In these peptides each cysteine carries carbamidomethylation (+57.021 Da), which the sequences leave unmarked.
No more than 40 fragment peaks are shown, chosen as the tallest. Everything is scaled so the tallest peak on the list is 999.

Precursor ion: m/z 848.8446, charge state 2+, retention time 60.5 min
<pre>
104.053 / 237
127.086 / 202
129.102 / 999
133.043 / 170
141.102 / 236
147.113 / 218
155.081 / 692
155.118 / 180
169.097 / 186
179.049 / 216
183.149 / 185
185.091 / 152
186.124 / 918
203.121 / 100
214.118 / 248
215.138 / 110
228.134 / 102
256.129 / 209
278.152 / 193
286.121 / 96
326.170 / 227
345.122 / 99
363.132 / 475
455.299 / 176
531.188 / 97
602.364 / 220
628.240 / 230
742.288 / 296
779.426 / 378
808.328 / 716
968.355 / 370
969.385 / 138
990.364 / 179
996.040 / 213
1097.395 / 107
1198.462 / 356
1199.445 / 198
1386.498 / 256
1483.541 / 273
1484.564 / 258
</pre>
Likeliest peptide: NVPGMTECPSCGEMK
P(correct): 0.99
Modifications: only the fixed ones | Molecular formula: C66H109N19O25S4 | Theoretical neutral mass: 1695.6725 Da | Share of listed intensity explained: 53% | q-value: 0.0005 | Source protein: Large ribosomal subunit protein bL32 (rpmF, O34687) | Location: 23-37 | Organism: Bacillus subtilis | Peptide ends: one end was not made by the enzyme | Residues the ladder does not order: N1-V2, G4-M5, P9-E13
What each peak is:
<pre>
104.053 / 237 immonium M
127.086 / 202 ?
129.102 / 999 y1-H2O
133.043 / 170 immonium C(cam)
141.102 / 236 ?
147.113 / 218 y1
155.081 / 692 ?
155.118 / 180 ?
169.097 / 186 ?
179.049 / 216 ?
183.149 / 185 ?
185.091 / 152 ?
186.124 / 918 a2
203.121 / 100 ?
214.118 / 248 b2
215.138 / 110 ?
228.134 / 102 ?
256.129 / 209 ?
278.152 / 193 y2
286.121 / 96 internal-PGM
326.170 / 227 ?
345.122 / 99 internal-CPS
363.132 / 475 ?
455.299 / 176 ?
531.188 / 97 internal-PSCGE
602.364 / 220 ?
628.240 / 230 ?
742.288 / 296 y13^2+
779.426 / 378 ?
808.328 / 716 y7
968.355 / 370 y8
969.385 / 138 b9-NH3
990.364 / 179 ?
996.040 / 213 ?
1097.395 / 107 y9
1198.462 / 356 y10
1199.445 / 198 ?
1386.498 / 256 y12
1483.541 / 273 y13
1484.564 / 258 ?
</pre>

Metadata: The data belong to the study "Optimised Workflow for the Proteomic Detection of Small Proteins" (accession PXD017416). Source organism: Bacillus subtilis subsp. subtilis str. 168. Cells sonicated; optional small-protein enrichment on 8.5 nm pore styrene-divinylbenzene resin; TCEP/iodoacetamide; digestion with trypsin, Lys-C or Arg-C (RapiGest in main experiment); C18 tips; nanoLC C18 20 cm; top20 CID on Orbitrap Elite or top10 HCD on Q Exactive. Sample details: strain: 168 trp+; material: cells (intracellular proteins); extract: Lys-C digest; method: Q Exactive, HCD. The proteins were cleaved with trypsin. Acquired with HCD fragmentation.